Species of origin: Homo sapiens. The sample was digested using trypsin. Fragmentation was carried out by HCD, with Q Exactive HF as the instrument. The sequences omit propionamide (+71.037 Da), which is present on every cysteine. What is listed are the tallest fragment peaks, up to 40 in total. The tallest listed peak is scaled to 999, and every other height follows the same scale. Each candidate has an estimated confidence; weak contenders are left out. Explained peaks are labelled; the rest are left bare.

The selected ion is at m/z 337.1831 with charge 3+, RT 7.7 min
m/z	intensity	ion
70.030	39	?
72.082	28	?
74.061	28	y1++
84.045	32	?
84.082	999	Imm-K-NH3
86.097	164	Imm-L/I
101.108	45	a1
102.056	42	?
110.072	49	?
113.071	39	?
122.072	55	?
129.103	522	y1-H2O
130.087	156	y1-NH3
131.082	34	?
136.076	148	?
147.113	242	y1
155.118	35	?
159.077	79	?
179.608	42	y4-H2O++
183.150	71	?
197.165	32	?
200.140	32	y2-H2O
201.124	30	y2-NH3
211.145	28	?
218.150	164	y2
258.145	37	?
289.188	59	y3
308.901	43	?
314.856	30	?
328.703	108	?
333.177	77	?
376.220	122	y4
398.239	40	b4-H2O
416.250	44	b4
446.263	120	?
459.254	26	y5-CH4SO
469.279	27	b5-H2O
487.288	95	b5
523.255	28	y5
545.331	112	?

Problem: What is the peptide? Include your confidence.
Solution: KLSSAM[+15.9949]SAAK (prob. 0.99)